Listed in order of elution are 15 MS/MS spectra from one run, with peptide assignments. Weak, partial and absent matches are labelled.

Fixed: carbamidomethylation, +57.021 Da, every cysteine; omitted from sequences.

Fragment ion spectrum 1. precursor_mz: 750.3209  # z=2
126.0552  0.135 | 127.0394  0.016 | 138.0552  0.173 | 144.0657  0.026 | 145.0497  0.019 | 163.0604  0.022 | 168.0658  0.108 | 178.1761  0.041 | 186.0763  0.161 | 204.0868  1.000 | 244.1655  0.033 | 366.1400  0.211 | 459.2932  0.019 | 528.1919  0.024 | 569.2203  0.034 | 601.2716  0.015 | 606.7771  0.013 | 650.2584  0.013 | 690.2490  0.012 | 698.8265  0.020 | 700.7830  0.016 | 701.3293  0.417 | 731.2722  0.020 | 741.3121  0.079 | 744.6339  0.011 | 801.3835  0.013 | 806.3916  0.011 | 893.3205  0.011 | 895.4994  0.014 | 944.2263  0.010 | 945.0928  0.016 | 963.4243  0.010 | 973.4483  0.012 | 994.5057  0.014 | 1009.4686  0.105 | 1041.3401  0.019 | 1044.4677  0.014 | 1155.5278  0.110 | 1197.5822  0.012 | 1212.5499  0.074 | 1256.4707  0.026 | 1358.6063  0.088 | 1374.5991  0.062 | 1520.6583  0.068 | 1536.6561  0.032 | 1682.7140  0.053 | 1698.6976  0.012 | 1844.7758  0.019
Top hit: no peptide assigned

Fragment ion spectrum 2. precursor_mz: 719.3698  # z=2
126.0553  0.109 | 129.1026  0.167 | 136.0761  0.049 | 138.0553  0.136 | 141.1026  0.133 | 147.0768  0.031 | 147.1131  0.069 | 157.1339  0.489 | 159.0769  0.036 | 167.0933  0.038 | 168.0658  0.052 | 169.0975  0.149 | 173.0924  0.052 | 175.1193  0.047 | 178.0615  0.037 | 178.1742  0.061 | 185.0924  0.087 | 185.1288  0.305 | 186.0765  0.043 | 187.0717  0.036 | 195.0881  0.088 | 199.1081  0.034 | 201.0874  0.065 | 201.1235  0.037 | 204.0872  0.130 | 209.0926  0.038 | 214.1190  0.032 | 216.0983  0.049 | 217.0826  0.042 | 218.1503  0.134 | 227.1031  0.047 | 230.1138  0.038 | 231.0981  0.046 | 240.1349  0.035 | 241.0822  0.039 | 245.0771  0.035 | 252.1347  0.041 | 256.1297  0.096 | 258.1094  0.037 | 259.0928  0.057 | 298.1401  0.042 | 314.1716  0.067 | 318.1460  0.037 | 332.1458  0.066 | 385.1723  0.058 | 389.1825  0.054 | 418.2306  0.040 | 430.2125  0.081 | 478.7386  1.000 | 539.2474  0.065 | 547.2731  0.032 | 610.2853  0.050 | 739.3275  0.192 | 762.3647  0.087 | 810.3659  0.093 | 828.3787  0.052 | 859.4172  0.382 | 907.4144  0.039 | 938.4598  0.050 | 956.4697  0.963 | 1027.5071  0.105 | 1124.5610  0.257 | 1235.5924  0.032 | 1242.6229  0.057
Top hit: AIEPAPPSQEAEAK, high
Calculated monoisotopic mass: 1436.7147 Da
Error: +7.2 ppm
Cleavages seen: 10 of 13
Protein's organism: Mus musculus
Interpreted peaks:
y1+ 147.11
y2+ 218.15
y4+ 418.23
y5+ 547.27
y7+ 762.36
y8+ 859.42
y8++ 430.21
y9+ 956.47
y9++ 478.74
y10+ 1027.51
y11+ 1124.56
b2+ 185.13
b3+ 314.17
y1-H2O+ 129.10
y2-NH3+ 201.12
y9-H2O+ 938.46
y12-H2O+ 1235.59
a2+ 157.13
internal PA-CO 141.10
internal PA 169.10
internal EA-CO 173.09
internal PS 185.09
internal EP-CO 199.11
internal EA 201.09
internal EP-H2O 209.09
internal SQ 216.10
internal EP 227.10
internal QE-CO 230.11
internal QE 258.11
internal EPA 298.14
internal PPSQE 539.25
internal PPSQEA 610.29

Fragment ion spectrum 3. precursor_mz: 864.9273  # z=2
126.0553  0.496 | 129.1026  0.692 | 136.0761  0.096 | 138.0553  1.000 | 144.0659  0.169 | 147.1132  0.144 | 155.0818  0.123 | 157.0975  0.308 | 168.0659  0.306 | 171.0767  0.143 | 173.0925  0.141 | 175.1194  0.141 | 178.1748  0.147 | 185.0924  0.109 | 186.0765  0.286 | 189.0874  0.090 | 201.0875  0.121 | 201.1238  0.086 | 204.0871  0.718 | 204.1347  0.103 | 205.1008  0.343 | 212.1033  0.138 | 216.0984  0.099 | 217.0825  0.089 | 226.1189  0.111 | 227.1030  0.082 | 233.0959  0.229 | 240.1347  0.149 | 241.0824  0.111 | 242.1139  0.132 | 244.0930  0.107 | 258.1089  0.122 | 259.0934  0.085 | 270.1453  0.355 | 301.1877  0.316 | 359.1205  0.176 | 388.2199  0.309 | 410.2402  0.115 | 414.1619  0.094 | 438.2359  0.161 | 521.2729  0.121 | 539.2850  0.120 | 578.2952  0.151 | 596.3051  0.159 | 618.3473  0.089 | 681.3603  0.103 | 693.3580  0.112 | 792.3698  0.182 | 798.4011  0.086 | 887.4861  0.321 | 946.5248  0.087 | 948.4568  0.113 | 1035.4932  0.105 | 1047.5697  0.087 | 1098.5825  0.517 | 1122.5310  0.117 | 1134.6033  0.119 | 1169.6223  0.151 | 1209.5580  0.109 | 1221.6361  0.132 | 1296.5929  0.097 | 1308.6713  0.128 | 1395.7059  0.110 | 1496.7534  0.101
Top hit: TMTSSSSTTNIDDLKK, fairly high
Calculated monoisotopic mass: 1727.8247 Da
Error: +8.8 ppm
Cleavages seen: 9 of 15
Protein's organism: Mus musculus
Interpreted peaks:
y1+ 147.11
y5+ 618.35
y8+ 946.52
y9+ 1047.57
y10+ 1134.60
y11+ 1221.64
y12+ 1308.67
y13+ 1395.71
y14+ 1496.75
b2+ 233.10
y1-H2O+ 129.10
a2+ 205.10

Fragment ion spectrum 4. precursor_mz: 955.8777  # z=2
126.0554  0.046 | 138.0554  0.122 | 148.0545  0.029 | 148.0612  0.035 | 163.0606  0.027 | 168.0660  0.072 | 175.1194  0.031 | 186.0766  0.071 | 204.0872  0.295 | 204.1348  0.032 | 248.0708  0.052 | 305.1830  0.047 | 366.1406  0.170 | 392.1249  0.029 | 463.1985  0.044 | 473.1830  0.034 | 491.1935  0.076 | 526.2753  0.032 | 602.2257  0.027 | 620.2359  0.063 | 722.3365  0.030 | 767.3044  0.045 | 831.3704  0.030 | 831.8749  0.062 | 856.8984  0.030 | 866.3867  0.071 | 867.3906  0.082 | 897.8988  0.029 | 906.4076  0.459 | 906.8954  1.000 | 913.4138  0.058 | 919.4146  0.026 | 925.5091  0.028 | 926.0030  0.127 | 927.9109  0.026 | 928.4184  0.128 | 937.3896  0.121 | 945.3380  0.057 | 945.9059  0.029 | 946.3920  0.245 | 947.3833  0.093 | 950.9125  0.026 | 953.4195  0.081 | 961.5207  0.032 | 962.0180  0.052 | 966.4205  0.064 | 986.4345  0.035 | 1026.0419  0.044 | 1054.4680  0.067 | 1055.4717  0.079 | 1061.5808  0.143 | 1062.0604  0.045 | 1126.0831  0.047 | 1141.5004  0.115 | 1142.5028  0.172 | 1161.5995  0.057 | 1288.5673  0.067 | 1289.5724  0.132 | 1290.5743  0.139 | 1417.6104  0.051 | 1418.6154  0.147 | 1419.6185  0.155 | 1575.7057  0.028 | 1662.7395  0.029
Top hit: unknown

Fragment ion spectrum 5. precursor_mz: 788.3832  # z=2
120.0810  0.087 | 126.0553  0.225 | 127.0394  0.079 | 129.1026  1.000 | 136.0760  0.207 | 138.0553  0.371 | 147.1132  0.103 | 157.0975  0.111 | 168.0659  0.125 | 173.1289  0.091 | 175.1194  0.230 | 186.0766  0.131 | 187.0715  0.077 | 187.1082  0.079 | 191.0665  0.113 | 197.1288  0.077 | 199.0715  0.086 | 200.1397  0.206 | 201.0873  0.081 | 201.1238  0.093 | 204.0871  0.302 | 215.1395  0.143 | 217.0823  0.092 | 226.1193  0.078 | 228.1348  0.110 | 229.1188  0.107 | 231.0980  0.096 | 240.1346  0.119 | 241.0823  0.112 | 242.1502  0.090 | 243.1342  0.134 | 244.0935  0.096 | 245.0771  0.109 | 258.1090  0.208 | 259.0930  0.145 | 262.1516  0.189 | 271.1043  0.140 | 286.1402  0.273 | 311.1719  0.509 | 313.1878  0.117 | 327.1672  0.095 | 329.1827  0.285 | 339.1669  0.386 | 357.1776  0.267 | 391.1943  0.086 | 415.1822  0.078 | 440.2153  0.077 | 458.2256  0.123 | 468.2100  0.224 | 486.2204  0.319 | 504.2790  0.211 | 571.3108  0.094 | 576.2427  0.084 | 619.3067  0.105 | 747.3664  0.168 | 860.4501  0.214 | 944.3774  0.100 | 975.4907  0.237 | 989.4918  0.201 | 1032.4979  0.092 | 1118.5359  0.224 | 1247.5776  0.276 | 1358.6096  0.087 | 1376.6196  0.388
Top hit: AKEEQ[Deamidated]ELQDIQ[Deamidated]SR, high
Calculated monoisotopic mass: 1574.7424 Da
Error: +6.0 ppm
Cleavages seen: 11 of 12
Interpreted peaks:
y1+ 175.12
y2+ 262.15
y3+ 391.19
y4+ 504.28
y5+ 619.31
y6+ 747.37
y7+ 860.45
y8+ 989.49
y9+ 1118.54
y10+ 1247.58
y11+ 1376.62
b2+ 200.14
b3+ 329.18
b4+ 458.23
y11-H2O+ 1358.61
b3-H2O+ 311.17
b4-H2O+ 440.22
internal LQD 357.18
internal ELQD 486.22

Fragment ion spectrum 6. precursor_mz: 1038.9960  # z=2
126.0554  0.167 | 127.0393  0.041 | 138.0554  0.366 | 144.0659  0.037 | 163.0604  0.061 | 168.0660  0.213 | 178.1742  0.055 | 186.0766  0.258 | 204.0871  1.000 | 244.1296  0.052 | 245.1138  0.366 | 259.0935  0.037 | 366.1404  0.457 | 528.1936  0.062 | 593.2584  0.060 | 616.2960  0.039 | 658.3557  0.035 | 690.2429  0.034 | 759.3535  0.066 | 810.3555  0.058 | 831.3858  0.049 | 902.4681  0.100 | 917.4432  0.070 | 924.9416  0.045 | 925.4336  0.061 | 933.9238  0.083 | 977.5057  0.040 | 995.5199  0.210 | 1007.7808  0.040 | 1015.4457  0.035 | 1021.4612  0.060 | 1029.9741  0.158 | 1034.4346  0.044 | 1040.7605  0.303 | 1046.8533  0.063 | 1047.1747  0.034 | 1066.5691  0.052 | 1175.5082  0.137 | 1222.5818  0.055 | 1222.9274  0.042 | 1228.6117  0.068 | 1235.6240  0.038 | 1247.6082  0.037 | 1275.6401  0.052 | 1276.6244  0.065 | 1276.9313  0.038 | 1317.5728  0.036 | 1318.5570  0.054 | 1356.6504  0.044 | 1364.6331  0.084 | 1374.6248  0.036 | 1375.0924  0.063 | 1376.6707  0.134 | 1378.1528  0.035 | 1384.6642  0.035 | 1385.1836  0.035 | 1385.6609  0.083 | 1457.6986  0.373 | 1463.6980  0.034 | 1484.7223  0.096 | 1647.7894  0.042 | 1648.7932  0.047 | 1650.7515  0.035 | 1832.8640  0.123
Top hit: not identified

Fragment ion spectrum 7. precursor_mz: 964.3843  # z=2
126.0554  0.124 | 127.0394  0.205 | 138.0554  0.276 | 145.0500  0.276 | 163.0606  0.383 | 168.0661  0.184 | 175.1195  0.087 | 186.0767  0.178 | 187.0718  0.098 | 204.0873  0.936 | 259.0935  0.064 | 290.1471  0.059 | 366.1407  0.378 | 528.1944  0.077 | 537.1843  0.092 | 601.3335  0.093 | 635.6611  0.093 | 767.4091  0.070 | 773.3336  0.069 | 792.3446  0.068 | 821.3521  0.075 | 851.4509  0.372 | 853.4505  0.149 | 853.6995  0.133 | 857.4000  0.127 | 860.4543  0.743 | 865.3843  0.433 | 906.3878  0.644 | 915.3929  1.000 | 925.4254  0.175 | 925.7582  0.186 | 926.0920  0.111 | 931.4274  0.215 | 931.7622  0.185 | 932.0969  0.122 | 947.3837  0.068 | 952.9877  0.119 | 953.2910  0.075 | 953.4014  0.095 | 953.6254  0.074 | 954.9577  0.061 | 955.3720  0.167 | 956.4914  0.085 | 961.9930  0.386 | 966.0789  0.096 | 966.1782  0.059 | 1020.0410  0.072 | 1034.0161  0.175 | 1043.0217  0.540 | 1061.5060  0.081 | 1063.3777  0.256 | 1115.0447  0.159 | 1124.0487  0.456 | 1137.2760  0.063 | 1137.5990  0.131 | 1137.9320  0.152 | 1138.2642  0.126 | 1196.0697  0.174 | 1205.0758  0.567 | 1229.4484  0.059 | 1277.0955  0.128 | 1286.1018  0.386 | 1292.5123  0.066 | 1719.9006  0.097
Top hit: DYEEVGVDSVEGEGEEEG, low
Interpreted peaks:
y13+ 1292.51
b4+ 537.18
b7+ 792.34
y2-H2O+ 187.07
precursor-H2O++ 955.37

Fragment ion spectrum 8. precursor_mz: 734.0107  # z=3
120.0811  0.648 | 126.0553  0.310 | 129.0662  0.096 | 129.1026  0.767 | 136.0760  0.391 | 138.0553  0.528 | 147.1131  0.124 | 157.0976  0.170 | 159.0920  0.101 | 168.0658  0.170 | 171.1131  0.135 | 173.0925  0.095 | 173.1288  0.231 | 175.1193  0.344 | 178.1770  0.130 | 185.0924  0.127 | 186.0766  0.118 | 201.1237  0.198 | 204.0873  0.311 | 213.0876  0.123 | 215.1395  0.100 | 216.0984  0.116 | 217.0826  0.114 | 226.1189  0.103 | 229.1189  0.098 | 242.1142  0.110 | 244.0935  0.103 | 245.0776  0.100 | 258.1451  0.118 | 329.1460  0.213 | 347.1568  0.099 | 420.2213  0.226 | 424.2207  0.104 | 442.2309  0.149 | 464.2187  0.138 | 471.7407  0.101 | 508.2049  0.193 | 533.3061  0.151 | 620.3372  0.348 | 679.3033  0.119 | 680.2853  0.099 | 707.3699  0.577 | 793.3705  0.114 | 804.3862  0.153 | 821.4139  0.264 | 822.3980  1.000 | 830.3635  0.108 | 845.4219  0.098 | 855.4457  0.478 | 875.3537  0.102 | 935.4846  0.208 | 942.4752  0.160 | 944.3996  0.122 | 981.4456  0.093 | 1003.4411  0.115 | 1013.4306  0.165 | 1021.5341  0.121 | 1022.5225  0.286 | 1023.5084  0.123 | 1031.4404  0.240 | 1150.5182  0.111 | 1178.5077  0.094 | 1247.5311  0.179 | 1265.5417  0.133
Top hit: GVSGDREENSFSLN[Deamidated]SSISSAR, high
Calculated monoisotopic mass: 2199.0040 Da
Error: +2.9 ppm
Cleavages seen: 11 of 20
Protein's organism: Mus musculus
Interpreted peaks:
y1+ 175.12
y4+ 420.22
y5+ 533.31
y6+ 620.34
y7+ 707.37
y8+ 822.40
y9+ 935.48
y10+ 1022.52
b2+ 157.10
b8+ 830.36
b10+ 1031.44
b11+ 1178.51
b12+ 1265.54
y8-H2O+ 804.39
b3-H2O+ 226.12
b10-H2O+ 1013.43
b12-H2O+ 1247.53
a2+ 129.10
a10+ 1003.44
a11+ 1150.52
internal SL-CO 173.13
internal SL 201.12
internal EN-CO 216.10
internal LN[Deamidated] 229.12
internal EN 244.09
imm F 120.08

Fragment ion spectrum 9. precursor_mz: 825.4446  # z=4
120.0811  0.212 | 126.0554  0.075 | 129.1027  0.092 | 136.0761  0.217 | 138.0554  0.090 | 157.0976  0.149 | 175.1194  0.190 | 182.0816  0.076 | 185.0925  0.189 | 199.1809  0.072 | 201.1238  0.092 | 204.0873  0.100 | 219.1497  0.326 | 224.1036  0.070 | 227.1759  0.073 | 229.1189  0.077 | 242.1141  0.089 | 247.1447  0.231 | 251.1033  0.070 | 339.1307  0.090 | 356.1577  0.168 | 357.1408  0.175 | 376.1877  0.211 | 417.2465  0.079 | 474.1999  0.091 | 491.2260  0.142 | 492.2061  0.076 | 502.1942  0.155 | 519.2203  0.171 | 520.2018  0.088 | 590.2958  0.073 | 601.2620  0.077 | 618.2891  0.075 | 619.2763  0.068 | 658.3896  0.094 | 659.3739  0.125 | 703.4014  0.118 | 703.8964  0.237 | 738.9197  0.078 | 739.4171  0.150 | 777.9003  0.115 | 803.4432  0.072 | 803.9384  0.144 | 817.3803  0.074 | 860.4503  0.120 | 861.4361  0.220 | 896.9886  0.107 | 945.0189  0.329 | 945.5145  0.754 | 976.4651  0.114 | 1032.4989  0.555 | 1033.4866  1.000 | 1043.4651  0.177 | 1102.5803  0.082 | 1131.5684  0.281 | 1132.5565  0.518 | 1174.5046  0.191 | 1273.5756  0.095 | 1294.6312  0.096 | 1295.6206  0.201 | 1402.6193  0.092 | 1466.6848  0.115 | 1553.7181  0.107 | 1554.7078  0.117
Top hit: ILAAQAQLSAQGGAQ[Deamidated]PSVEAPAPPRPTATQ[Deamidated]LTR, medium; ILAAQ[Deamidated]AQLSAQGGAQPSVEAPAPPRPTATQ[Deamidated]LTR, very low; ILAAQAQ[Deamidated]LSAQGGAQPSVEAPAPPRPTATQ[Deamidated]LTR, very low; ILAAQAQLSAQ[Deamidated]GGAQPSVEAPAPPRPTATQ[Deamidated]LTR, very low
Too few site-determining ions to place the modification firmly.
Interpreted peaks, assuming the first:
y1+ 175.12
y13++ 703.90
y14++ 739.42
y15++ 803.94
y17++ 896.99
y18++ 945.51
y22++ 1102.58
b2+ 227.18
a2+ 199.18

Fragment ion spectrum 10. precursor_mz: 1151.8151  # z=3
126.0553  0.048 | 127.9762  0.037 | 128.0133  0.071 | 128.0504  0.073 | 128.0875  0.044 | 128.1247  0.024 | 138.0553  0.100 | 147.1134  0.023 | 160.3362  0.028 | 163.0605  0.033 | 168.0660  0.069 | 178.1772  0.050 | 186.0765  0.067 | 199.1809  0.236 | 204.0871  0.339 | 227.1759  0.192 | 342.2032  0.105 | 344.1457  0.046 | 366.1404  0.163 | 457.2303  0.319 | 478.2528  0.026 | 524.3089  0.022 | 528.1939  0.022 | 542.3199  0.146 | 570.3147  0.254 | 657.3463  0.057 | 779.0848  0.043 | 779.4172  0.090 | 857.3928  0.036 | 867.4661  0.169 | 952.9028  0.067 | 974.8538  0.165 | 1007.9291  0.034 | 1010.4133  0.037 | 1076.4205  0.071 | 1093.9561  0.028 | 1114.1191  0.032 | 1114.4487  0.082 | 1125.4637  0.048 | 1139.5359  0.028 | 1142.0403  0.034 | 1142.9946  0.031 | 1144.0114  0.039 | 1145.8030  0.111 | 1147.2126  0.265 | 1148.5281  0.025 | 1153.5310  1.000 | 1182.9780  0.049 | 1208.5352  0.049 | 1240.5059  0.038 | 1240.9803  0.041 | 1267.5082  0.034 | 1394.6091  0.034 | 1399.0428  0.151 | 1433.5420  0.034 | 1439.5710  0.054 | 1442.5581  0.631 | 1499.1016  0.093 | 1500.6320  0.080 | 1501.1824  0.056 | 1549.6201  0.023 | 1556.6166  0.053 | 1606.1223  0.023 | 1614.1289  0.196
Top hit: LLDDISN[Ammonia-loss]GYDDTEDGGHTLGDCSYSYETTEK, medium
Interpreted peaks:
y1+ 147.11
y4+ 478.25
y7+ 857.39
y10+ 1267.51
y12+ 1439.57
y17++ 952.90
y18++ 1010.41
y20++ 1125.46
y21++ 1182.98
y25++ 1399.04
y26++ 1442.56
y27++ 1499.10
y28++ 1556.62
y29++ 1614.13
y29+++ 1076.42
y30+++ 1114.12
b2+ 227.18
b3+ 342.20
b4+ 457.23
b5+ 570.31
b6+ 657.35
b14+ 1549.62
b19++ 1007.93
b21++ 1093.96
y26-H2O++ 1433.54
a2+ 199.18
a5+ 542.32
precursor-H2O+++ 1145.80
internal LDD 344.15
y30+++ 13C 1114.45

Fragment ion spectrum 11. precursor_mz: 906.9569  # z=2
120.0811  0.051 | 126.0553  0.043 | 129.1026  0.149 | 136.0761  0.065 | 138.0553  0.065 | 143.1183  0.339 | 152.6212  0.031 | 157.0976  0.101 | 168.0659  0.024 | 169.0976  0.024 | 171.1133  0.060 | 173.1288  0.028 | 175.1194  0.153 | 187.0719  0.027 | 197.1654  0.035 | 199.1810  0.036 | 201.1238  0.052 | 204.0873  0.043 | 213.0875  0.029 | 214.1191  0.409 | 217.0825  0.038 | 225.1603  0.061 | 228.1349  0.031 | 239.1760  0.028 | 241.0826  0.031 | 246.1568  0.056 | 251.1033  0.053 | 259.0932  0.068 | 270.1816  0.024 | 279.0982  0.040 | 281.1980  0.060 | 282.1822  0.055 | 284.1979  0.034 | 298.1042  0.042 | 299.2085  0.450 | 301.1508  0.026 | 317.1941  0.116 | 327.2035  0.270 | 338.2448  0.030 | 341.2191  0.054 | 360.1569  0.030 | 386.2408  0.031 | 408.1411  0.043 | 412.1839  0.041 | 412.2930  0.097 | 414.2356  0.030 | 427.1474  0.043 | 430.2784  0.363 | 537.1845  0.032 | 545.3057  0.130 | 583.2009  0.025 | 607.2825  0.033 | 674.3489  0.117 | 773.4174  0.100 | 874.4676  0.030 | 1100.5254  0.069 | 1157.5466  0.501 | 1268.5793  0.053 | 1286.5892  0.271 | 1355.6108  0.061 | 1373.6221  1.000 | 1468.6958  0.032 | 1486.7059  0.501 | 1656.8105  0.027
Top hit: GVGIISEGN[Ammonia-loss]ETVEDIAAR, medium
Interpreted peaks:
y1+ 175.12
y2+ 246.16
y3+ 317.19
y4+ 430.28
y5+ 545.31
y6+ 674.35
y7+ 773.42
y8+ 874.47
y10+ 1100.53
y11+ 1157.55
y12+ 1286.59
y13+ 1373.62
y14+ 1486.71
y16+ 1656.81
b2+ 157.10
b3+ 214.12
b4+ 327.20
y13-H2O+ 1355.61
y14-H2O+ 1468.70
a2+ 129.10
a4+ 299.21
internal GI-CO 143.12
internal GI 171.11
internal IS-CO 173.13
internal EG 187.07
internal IS 201.12
internal SE 217.08
internal VGI 270.18
internal GII 284.20

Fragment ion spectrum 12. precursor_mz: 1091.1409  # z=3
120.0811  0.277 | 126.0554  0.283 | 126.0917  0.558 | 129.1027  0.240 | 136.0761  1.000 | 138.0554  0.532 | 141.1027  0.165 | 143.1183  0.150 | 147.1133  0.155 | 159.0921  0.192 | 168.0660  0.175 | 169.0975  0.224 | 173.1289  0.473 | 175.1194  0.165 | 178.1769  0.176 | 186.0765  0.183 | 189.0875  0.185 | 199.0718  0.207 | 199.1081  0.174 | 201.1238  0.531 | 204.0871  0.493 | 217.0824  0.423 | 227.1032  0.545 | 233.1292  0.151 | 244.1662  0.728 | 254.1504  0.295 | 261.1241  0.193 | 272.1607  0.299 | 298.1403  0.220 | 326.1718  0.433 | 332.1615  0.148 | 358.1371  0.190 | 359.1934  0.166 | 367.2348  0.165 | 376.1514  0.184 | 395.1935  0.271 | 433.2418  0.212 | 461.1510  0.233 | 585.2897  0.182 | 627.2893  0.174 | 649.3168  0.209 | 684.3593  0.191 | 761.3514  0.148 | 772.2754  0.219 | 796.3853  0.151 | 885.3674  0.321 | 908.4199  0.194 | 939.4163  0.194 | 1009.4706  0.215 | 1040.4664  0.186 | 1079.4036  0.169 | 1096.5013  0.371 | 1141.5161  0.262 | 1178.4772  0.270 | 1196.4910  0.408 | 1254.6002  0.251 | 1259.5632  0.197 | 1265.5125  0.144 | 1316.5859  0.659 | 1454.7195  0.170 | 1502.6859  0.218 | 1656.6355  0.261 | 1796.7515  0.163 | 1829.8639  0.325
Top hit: ESESSDHPPMVSEEDISVGYSTFQ[Deamidated]DCLPK, fairly high
Calculated monoisotopic mass: 3270.3857 Da
Error: +4.6 ppm
Cleavages seen: 13 of 28
Protein's organism: Mus musculus
Interpreted peaks:
y1+ 147.11
y2+ 244.17
y6+ 761.35
y7+ 908.42
y8+ 1009.47
y9+ 1096.50
y10+ 1259.56
y11+ 1316.59
y13+ 1502.69
b2+ 217.08
b7+ 772.28
b11+ 1196.49
b15+ 1656.64
b16++ 885.37
y1-H2O+ 129.10
b2-H2O+ 199.07
b10-H2O+ 1079.40
b11-H2O+ 1178.48
b12-H2O+ 1265.51
a2+ 189.09
internal SEED 461.15
imm F 120.08
imm Y 136.08

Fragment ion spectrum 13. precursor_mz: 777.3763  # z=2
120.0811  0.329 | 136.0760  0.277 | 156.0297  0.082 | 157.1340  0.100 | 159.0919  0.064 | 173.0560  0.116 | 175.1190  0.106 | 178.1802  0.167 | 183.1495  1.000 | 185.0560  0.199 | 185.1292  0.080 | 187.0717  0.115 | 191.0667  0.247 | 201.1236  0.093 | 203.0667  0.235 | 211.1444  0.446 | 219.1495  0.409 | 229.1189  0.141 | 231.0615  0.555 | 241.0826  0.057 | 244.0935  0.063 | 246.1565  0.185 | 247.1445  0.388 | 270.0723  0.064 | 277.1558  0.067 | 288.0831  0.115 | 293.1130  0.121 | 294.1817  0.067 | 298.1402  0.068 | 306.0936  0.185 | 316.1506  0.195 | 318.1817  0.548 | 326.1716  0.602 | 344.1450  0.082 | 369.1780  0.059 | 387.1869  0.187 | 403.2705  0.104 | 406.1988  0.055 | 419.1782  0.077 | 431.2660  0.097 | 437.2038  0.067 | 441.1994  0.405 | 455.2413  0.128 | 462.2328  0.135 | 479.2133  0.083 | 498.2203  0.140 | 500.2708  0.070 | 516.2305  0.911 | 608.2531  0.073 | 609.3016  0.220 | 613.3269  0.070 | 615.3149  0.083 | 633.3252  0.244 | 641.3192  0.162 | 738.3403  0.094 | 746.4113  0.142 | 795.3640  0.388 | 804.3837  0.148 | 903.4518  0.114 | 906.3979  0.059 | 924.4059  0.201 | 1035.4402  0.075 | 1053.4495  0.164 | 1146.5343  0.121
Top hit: FVAISDLYEPIDDG, high
Calculated monoisotopic mass: 1552.7297 Da
Error: +5.4 ppm
Cleavages seen: 9 of 13
Interpreted peaks:
y2+ 191.07
y3+ 306.09
y4+ 419.18
y5+ 516.23
b2+ 247.14
b3+ 318.18
b4+ 431.27
b6+ 633.33
b7+ 746.41
y2-H2O+ 173.06
y3-H2O+ 288.08
y5-H2O+ 498.22
b6-H2O+ 615.31
a2+ 219.15
a4+ 403.27
internal ISD-H2O 298.14
internal ISD 316.15
internal PID 326.17
internal IDD 344.15
internal AISD 387.19
internal LYE 406.20
internal PIDD 441.20
internal SDLY 479.21
imm F 120.08
imm Y 136.08

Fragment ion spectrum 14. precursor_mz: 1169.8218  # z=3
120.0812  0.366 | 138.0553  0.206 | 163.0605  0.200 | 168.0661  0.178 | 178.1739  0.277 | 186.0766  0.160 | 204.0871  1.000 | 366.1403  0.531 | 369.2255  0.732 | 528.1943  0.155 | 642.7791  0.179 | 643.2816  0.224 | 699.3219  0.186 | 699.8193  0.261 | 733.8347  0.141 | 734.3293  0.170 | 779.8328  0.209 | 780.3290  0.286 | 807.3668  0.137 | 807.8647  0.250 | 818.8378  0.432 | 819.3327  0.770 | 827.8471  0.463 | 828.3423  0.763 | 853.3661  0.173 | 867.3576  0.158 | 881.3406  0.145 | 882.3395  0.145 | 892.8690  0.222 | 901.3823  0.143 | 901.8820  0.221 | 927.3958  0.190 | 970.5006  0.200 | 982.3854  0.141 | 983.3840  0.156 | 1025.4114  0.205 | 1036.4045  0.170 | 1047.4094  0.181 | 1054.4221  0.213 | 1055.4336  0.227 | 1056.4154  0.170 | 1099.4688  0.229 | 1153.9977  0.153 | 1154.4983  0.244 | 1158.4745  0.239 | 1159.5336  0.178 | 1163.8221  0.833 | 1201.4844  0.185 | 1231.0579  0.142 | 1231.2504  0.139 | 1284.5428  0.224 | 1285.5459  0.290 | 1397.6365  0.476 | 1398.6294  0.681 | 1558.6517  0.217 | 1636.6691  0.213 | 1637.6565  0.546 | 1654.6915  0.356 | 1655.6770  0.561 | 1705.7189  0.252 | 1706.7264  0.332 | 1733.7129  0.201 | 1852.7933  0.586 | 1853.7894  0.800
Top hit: no peptide assigned

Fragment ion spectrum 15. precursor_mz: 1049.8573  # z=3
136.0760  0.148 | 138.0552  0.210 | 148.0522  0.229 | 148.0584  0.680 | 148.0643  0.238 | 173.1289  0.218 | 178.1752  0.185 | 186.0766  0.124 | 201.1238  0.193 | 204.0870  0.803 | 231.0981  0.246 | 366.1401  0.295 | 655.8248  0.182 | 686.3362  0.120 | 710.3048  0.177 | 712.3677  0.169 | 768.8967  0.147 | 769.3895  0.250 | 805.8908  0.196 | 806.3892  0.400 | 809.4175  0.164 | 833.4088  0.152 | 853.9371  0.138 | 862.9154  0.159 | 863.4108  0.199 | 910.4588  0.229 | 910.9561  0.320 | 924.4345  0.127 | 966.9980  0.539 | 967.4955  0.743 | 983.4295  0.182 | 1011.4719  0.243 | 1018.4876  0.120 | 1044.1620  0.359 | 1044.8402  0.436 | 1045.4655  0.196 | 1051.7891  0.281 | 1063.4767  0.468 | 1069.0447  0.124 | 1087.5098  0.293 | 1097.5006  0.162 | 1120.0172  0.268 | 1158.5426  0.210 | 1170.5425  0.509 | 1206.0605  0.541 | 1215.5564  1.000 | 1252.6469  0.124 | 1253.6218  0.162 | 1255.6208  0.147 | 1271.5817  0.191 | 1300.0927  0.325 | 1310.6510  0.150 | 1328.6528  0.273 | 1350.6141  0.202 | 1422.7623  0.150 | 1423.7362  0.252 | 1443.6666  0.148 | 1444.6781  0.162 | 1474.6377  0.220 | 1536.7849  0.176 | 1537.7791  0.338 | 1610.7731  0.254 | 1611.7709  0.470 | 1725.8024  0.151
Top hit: FQ[Deamidated]EHLQLQ[Deamidated]NLGINPANIGFSTLTMESDK, very low; FQEHLQ[Deamidated]LQ[Deamidated]NLGINPANIGFSTLTMESDK, very low; FQ[Deamidated]EHLQ[Deamidated]LQNLGINPANIGFSTLTMESDK, very low; FQEHLQLQ[Deamidated]N[Deamidated]LGINPANIGFSTLTMESDK, very low
Too few site-determining ions to place the modification firmly.
Interpreted peaks, assuming the first:
y6+ 710.30
y8+ 924.43
y9+ 1011.47
y10+ 1158.54
y11+ 1215.56
y12+ 1328.65
y15+ 1610.77
y15++ 805.89
y16++ 862.92
b10+ 1253.62
b11+ 1310.65
b11++ 655.82
b12+ 1423.74
b12++ 712.37
b13+ 1537.78
b13++ 769.39
b16++ 910.46
b17++ 967.00
b19++ 1069.04
y4-NH3++ 231.10
y17-NH3++ 910.96
y16++ 13C 863.41
b17++ 13C 967.50
y15+ 13C 1611.77

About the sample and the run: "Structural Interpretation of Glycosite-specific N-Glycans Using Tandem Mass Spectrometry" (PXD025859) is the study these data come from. Conditions of this sample: organism: Mus musculus; material: brain; treatment: sialidase. Peptides were generated by digestion with trypsin. Peptides were fragmented with HCD and the spectra were recorded on Orbitrap Fusion Lumos.